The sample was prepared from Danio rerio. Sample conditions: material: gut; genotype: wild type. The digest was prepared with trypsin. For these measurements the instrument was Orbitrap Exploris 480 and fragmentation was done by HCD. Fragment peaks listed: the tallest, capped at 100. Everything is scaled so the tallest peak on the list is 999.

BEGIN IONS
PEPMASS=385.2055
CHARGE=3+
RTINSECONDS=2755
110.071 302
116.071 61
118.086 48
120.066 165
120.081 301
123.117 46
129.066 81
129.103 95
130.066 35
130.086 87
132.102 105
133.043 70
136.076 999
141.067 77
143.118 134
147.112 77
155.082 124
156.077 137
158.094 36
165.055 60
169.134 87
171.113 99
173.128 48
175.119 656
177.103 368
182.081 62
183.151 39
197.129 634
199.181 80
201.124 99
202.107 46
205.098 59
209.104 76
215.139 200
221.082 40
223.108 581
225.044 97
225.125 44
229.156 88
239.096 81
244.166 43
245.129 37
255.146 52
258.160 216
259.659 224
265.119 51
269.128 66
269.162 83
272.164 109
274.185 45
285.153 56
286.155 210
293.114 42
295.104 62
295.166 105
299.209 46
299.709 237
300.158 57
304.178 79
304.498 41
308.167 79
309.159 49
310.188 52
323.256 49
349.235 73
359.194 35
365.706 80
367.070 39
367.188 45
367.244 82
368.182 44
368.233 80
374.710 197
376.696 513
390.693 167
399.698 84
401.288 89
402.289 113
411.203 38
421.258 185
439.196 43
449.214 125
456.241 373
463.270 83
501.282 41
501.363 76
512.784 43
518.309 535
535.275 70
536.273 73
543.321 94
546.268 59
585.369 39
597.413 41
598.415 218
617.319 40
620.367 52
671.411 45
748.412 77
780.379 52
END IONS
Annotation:
110.071 Imm-H
132.102 y1
136.076 Imm-Y
215.139 a2
225.125 b2-H2O
269.162 y2
304.498 y7³⁺
310.188 y5²⁺
365.706 y6-H2O²⁺
374.710 y6²⁺
449.214 YER internal
456.241 y7²⁺
463.270 y4
512.784 y8²⁺
546.268 YERP internal
748.412 y6
Call: ELYERPPHL (strong)
Molecular formula: C53H80N14O15; Monoisotopic mass: 1152.5928 Da; Error: +1.7 ppm; Explained intensity: 23%; Bonds covered: 7 of 8; Peptide ends: one end was not made by the enzyme; Residues whose order the peaks leave open: none